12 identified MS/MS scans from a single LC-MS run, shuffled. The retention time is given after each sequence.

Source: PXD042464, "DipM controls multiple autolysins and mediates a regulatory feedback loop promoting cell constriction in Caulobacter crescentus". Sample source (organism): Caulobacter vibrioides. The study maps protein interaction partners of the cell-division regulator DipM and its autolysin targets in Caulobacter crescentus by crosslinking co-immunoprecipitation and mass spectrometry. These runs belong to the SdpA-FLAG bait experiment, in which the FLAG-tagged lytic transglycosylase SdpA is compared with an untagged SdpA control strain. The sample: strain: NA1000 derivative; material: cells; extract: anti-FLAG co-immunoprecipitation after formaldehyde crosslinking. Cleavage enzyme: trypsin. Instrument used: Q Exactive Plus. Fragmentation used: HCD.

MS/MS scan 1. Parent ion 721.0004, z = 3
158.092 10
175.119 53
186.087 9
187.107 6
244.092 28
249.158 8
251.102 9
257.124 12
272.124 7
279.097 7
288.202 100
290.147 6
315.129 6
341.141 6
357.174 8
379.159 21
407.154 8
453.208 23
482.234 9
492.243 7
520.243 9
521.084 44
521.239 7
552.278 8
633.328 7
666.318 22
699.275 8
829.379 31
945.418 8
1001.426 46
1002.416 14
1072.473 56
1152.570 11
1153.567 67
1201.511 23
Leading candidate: GADYLIAANAEAGDYNVYDR
Assignment confidence: 99%
Alternatives: none close
Fragment assignments: y1-NH3 = 158.092, y1 = 175.119, int. AN = 186.087, b3 = 244.092, int. DY-CO = 251.102, int. AAN = 257.124, int. AEA = 272.124, int. DY = 279.097, y2 = 290.147, int. NAE = 315.129, a4 = 379.159, b4 = 407.154, y3 = 453.208, a5 = 492.243, b5 = 520.243, y4 = 552.278, b6 = 633.328, y5 = 666.318, y6 = 829.379, y8 = 1001.426, y9 = 1072.473, y10 = 1201.511
Elution time: 46.0 minutes

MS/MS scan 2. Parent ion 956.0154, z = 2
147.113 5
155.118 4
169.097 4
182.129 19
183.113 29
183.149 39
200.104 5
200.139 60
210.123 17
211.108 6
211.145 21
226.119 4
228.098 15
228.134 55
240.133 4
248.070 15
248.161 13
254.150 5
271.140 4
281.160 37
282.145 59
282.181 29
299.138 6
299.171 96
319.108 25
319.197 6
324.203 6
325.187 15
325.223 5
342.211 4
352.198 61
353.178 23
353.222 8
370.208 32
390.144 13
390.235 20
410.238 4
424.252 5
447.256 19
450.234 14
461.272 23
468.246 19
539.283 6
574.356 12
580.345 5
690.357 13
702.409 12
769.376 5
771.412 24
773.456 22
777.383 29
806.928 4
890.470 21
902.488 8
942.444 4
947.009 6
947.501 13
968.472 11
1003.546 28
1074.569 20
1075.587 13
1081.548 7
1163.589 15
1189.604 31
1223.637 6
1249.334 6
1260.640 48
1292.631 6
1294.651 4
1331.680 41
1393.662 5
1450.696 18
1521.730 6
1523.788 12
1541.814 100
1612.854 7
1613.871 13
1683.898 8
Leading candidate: QVAAPLAADATEAQIAAATK
Assignment confidence: 99%
Alternatives: none close
Fragment assignments: y1 = 147.113, int. AP = 169.097, int. PL-CO = 183.149, int. AQ = 200.104, a2 = 200.139, b2-H2O = 210.123, b2-NH3 = 211.108, int. PL = 211.145, b2 = 228.134, int. AAP = 240.133, y2 = 248.161, b3-H2O = 281.160, b3-NH3 = 282.145, int. APL = 282.181, b3 = 299.171, y3 = 319.197, a4 = 342.211, b4-H2O = 352.198, b4-NH3 = 353.178, b4 = 370.208, y4 = 390.235, b5-NH3 = 450.234, y5 = 461.272, int. PLAAD = 468.246, int. PLAADA = 539.283, y6 = 574.356, b6 = 580.345, y7 = 702.409, y16^2 = 771.412, y8 = 773.456, y17^2 = 806.928, b10-H2O = 890.470, y9 = 902.488, prec-H2O^2 = 947.009, prec-NH3^2 = 947.501, y10 = 1003.546, y11 = 1074.569, y12 = 1189.604, y13 = 1260.640, y14 = 1331.680, y16 = 1541.814, y17 = 1612.854, y18 = 1683.898
Elution time: 43.9 minutes

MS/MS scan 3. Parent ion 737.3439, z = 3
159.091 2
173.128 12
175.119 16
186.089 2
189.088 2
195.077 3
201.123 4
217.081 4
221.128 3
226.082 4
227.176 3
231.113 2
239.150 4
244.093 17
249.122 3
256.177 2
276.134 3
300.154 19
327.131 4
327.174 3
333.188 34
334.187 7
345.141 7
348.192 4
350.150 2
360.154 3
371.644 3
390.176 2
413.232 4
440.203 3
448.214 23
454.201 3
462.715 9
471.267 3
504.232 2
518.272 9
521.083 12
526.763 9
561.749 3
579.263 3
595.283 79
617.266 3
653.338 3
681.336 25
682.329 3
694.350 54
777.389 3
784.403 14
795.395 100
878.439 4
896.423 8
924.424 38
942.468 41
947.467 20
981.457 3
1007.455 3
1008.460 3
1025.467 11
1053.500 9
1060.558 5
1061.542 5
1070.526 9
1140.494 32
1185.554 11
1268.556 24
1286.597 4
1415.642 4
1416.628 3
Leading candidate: VRDFYNETDQFTVFDSAR
Assignment confidence: 99%
Alternatives: none close
Fragment assignments: int. TV-CO = 173.128, y1 = 175.119, int. TD-CO = 189.088, int. TV = 201.123, int. TD = 217.081, int. FT-CO = 221.128, int. NE-H2O = 226.082, int. FT-H2O = 231.113, b2-NH3 = 239.150, int. NE = 244.093, int. FT = 249.122, b2 = 256.177, int. QF = 276.134, int. NET-H2O = 327.131, y3 = 333.188, int. NET = 345.141, int. FTV = 348.192, y4 = 448.214, b7-NH3^2 = 454.201, b7^2 = 462.715, b8-H2O^2 = 504.232, b4 = 518.272, y9-H2O^2 = 526.763, b9-H2O^2 = 561.749, y5 = 595.283, a5 = 653.338, b5 = 681.336, y6 = 694.350, y7-H2O = 777.389, y7 = 795.395, a7 = 896.423, b7 = 924.424, y8 = 942.468, b8-H2O = 1007.455, b8-H2O M+1 = 1008.460, b8 = 1025.467, y9-NH3 = 1053.500, y9 = 1070.526, b9 = 1140.494, y10 = 1185.554, b10 = 1268.556, y11 = 1286.597
Elution time: 46.8 minutes

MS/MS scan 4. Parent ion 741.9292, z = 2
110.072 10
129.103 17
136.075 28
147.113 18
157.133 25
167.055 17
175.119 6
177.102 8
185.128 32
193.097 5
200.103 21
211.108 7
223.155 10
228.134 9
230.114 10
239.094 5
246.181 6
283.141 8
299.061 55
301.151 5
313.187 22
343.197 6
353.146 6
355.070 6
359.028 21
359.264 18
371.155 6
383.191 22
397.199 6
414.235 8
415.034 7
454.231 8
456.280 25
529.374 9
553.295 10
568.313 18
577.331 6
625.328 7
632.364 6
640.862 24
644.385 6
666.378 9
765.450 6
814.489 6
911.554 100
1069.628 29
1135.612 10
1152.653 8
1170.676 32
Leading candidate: LAQTGTPGLDAVLVK
Assignment confidence: 99%
Alternatives: none close
Fragment assignments: y1-H2O = 129.103, y1 = 147.113, a2 = 157.133, b2 = 185.128, int. AQ = 200.103, int. QT = 230.114, y2 = 246.181, int. AQT-H2O = 283.141, int. AQT = 301.151, b3 = 313.187, y3 = 359.264, int. PGLD = 383.191, b4 = 414.235, b5-NH3 = 454.231, y9^2 = 456.280, y5 = 529.374, int. PGLDAV = 553.295, y12-NH3^2 = 577.331, y13-H2O^2 = 640.862, y9 = 911.554, y11 = 1069.628, y12-H2O = 1152.653, y12 = 1170.676
Elution time: 44.6 minutes

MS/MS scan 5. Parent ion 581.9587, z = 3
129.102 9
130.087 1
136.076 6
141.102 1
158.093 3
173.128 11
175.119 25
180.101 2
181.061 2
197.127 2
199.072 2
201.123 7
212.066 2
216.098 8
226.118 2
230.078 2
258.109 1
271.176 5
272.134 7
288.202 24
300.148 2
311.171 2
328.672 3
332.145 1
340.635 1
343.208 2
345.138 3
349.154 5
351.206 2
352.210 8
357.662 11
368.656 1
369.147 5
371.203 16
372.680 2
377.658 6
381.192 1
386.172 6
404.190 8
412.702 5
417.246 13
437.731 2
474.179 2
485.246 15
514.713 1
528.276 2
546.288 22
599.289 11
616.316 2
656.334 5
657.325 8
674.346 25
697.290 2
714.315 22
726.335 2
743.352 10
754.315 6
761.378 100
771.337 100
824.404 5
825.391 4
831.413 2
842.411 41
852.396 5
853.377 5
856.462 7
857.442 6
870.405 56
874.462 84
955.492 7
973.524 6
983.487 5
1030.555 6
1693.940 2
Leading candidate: RDVNNDGVLSQEELR
Assignment confidence: 99%
Alternatives: none close
Fragment assignments: y1-NH3 = 158.093, int. LS-CO = 173.128, y1 = 175.119, int. LS = 201.123, int. SQ = 216.098, int. ND = 230.078, int. QE = 258.109, y2-NH3 = 271.176, b2 = 272.134, y2 = 288.202, b5^2 = 300.148, y5-H2O^2 = 328.672, a3 = 343.208, int. SQE = 345.138, b6^2 = 357.662, b3 = 371.203, y6-NH3^2 = 372.680, b7-NH3^2 = 377.658, y6^2 = 381.192, b7^2 = 386.172, y3 = 417.246, y7^2 = 437.731, int. SQEE = 474.179, b4 = 485.246, y4-H2O = 528.276, y4 = 546.288, b5 = 599.289, y5-H2O = 656.334, y5-NH3 = 657.325, y5 = 674.346, b6-NH3 = 697.290, b6 = 714.315, b7-NH3 = 754.315, y6 = 761.378, b7 = 771.337, a8 = 842.411, b8-H2O = 852.396, b8-NH3 = 853.377, y7-NH3 = 857.442, b8 = 870.405, y7 = 874.462, a9 = 955.492, y8 = 973.524, b9 = 983.487, y9 = 1030.555
Elution time: 23.2 minutes

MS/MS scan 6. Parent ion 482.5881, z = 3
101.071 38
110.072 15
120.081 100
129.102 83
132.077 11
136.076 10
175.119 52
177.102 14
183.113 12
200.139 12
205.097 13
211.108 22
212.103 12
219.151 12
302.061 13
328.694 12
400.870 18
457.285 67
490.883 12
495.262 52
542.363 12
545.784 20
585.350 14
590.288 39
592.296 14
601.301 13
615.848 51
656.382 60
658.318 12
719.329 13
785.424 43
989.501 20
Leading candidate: LNQTGFEAQGPKR
Assignment confidence: 99%
Alternatives: none close
Fragment assignments: Imm-Q = 101.071, Imm-F = 120.081, y1 = 175.119, int. GF-CO = 177.102, a2 = 200.139, int. GF = 205.097, b2-NH3 = 211.108, y6^2 = 328.694, y4 = 457.285, y9^2 = 495.262, y10^2 = 545.784, y5 = 585.350, y11-NH3^2 = 601.301, y6 = 656.382, y12-NH3^2 = 658.318, y7 = 785.424
Elution time: 15.1 minutes

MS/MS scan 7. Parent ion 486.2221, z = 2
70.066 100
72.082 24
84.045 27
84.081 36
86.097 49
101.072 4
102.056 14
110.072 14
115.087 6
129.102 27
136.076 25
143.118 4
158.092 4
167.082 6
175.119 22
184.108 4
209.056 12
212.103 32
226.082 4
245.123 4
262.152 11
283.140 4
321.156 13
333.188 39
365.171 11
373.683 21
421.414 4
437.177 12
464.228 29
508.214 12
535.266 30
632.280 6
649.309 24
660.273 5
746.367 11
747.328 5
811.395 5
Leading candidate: (-17.03)-QNPNAMASR
Assignment confidence: 99%
Alternatives: none close
Fragment assignments: Imm-P = 70.066, a1 = 84.045, Imm-Q = 101.072, y1-NH3 = 158.092, y1 = 175.119, int. NP-CO = 184.108, b2-NH3 = 209.056, int. NP = 212.103, b2 = 226.082, y2-NH3 = 245.123, y2 = 262.152, int. PNA = 283.140, y3 = 333.188, y7-NH3^2 = 365.171, y7^2 = 373.683, b4 = 437.177, y4 = 464.228, b5 = 508.214, y5 = 535.266, y6-NH3 = 632.280, y6 = 649.309, y7 = 746.367
Elution time: 15.7 minutes

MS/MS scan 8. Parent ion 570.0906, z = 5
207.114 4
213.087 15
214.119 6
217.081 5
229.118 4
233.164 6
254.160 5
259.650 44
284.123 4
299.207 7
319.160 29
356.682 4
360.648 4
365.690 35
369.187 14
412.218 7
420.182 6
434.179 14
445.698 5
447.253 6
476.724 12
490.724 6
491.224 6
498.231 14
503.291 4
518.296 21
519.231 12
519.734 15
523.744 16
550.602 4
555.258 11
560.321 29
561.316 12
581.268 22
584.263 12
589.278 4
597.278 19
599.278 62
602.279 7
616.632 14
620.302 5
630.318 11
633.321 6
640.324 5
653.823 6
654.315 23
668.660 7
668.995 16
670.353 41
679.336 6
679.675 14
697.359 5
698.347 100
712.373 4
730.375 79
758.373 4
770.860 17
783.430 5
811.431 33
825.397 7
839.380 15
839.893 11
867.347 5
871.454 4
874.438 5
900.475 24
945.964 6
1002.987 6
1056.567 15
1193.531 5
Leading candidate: RPDETVIFSGHWDHLGVGLPDAKGDK
Assignment confidence: 99%
Alternatives: none close
Fragment assignments: int. PD = 213.087, int. GVG = 214.119, b2 = 254.160, y5^2 = 259.650, int. PDA = 284.123, y3 = 319.160, y7-H2O^2 = 356.682, y7^2 = 365.690, b3 = 369.187, int. PDAK = 412.218, y4 = 447.253, b4 = 498.231, y5 = 518.296, b5-H2O = 581.268, int. PDAKGD = 584.263, b5 = 599.278, b16^3 = 616.632, b11^2 = 620.302, y18^3 = 630.318, y6 = 633.321, b18^3 = 668.660, b18^3 M+1 = 668.995, a6 = 670.353, y19^3 = 679.336, y19^3 M+1 = 679.675, b6 = 698.347, y7 = 730.375, b13^2 = 770.860, a7 = 783.430, b7 = 811.431, y9 = 900.475, y11 = 1056.567
Elution time: 45.8 minutes

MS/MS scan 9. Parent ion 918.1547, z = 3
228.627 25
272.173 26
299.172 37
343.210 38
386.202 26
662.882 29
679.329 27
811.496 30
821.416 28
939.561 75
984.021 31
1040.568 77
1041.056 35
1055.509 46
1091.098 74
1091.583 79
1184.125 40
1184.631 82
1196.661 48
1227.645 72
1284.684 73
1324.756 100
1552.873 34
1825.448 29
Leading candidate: GQLSWTIADEVEVKQEGAELLLAPR
Assignment confidence: 99%
Alternatives: none close
Fragment assignments: y2 = 272.173, b3 = 299.172, y3 = 343.210, b4 = 386.202, y12^2 = 662.882, y7 = 811.496, y9 = 939.561, y18^2 = 984.021, y19^2 = 1040.568, y20^2 = 1091.098, y21^2 = 1184.125, y21^2 M+1 = 1184.631, y11 = 1196.661, y22^2 = 1227.645, y12 = 1324.756, y14 = 1552.873
Elution time: 65.5 minutes

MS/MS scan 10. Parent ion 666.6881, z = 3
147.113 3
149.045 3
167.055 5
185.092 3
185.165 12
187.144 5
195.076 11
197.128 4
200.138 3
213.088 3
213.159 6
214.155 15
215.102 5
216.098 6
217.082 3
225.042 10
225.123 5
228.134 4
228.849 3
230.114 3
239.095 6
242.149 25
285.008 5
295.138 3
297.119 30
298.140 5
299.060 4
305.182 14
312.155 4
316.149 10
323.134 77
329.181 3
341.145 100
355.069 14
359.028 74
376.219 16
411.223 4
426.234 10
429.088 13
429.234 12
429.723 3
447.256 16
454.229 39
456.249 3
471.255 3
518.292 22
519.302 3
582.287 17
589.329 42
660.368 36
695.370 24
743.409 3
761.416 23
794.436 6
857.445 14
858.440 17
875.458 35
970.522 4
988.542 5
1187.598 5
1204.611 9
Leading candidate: (-17.03)-QTQLQIVDTLNTAAAAAGTK
Assignment confidence: 99%
Alternatives: none close
Fragment assignments: y1 = 147.113, a2 = 185.092, int. IV-CO = 185.165, b2-H2O = 195.076, int. LN-CO = 200.138, b2 = 213.088, int. IV = 213.159, int. QL-CO = 214.155, int. VD = 215.102, int. NT = 216.098, int. DT = 217.082, int. LN = 228.134, int. TQ = 230.114, int. QL = 242.149, int. VDT-H2O = 298.140, y3 = 305.182, int. VDT = 316.149, b3-H2O = 323.134, int. TLN = 329.181, b3 = 341.145, y4 = 376.219, a4 = 426.234, int. IVDT = 429.234, y10-NH3^2 = 429.723, y5 = 447.256, b4 = 454.229, int. TQLQ = 471.255, y6 = 518.292, b5 = 582.287, y7 = 589.329, y8 = 660.368, b6 = 695.370, y9-H2O = 743.409, y9 = 761.416, b7 = 794.436, y10-H2O = 857.445, y10 = 875.458, y11-H2O = 970.522, y11 = 988.542, y13-NH3 = 1187.598, y13 = 1204.611
Elution time: 65.3 minutes

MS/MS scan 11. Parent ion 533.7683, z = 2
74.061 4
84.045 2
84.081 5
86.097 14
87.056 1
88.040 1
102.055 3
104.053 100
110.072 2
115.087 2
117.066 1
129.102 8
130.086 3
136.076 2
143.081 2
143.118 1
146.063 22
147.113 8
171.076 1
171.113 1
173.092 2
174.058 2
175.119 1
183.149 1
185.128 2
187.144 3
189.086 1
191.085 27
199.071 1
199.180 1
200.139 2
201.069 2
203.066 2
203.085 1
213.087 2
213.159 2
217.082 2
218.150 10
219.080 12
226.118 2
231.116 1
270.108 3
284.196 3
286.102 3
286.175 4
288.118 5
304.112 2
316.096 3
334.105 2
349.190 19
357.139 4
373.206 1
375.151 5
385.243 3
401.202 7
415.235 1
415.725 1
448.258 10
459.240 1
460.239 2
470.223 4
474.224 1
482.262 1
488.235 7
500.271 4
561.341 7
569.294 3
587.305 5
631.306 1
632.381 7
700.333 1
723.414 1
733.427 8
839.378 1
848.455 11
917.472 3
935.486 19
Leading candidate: MSDTALVMAK
Assignment confidence: 99%
Alternatives: none close
Fragment assignments: Imm-T = 74.061, Imm-K-NH3 = 84.081, Imm-L/I = 86.097, Imm-D = 88.040, Imm-M = 104.053, y1-H2O = 129.102, y1-NH3 = 130.086, y1 = 147.113, int. TA = 173.092, int. AL = 185.128, int. DT-CO = 189.086, a2 = 191.085, int. DT-H2O = 199.071, y2-H2O = 200.139, b2-H2O = 201.069, int. SD = 203.066, int. MA = 203.085, int. LV = 213.159, int. DT = 217.082, y2 = 218.150, b2 = 219.080, int. VM = 231.116, int. DTA-H2O = 270.108, int. ALV = 284.196, int. SDT-H2O = 286.102, int. TAL = 286.175, int. DTA = 288.118, int. SDT = 304.112, b3-H2O = 316.096, b3 = 334.105, y3 = 349.190, int. SDTA = 375.151, int. TALV = 385.243, int. DTAL = 401.202, int. ALVM = 415.235, y8-H2O^2 = 415.725, y4 = 448.258, y9-H2O^2 = 459.240, y5 = 561.341, y6 = 632.381, b7-H2O = 700.333, y7 = 733.427, y8 = 848.455, y9-H2O = 917.472, y9 = 935.486
Elution time: 27.6 minutes

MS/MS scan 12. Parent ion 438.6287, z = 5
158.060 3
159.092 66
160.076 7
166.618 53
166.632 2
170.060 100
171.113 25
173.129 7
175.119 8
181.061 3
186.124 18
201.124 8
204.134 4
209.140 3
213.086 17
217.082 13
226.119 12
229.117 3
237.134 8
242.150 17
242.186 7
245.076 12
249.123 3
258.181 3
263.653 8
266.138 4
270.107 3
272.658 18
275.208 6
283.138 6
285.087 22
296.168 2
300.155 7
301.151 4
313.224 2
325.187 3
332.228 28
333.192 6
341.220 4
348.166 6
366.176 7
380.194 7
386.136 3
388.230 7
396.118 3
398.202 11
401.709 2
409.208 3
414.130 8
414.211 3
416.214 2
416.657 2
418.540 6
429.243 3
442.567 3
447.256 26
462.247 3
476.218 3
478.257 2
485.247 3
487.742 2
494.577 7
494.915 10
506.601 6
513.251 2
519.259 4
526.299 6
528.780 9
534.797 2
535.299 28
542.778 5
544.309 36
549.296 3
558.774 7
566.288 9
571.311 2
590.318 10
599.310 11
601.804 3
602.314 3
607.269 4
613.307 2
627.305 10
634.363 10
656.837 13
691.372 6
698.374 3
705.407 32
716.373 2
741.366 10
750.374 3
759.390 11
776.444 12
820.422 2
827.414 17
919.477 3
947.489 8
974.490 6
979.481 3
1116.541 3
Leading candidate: WDEIKPQVHHVEFPDGKK
Assignment confidence: 99%
Alternatives: none close
Fragment assignments: Imm-W = 159.092, y3^2 = 166.618, y2-NH3 = 258.181, y5-H2O^2 = 263.653, int. PDG = 270.107, y5^2 = 272.658, y2 = 275.208, int. DGK = 301.151, int. PQV = 325.187, y3 = 332.228, int. HVE-H2O = 348.166, int. HVE = 366.176, int. PDGK = 398.202, y7-H2O^2 = 401.709, y4-H2O = 429.243, y4 = 447.256, int. PQVH = 462.247, y13^3 = 506.601, y5-H2O = 526.299, y9^2 = 528.780, y5 = 544.309, y14^3 = 549.296, b9-NH3^2 = 558.774, b10-NH3^2 = 627.305, y6 = 691.372, int. PQVHHV = 698.374, b12-NH3^2 = 741.366, y13^2 = 759.390, y7 = 820.422, y8 = 919.477, b8-NH3 = 979.481, b9-NH3 = 1116.541
Another precursor seems to contribute: VAAVFVNR, 2+, precursor 438.26. Ions: b2 = 171.113, y1 = 175.119, b3 = 242.150, b4 = 341.220, y3 = 388.230, y4 = 535.299, y5 = 634.363, y6 = 705.407, y7 = 776.444
Elution time: 24.3 minutes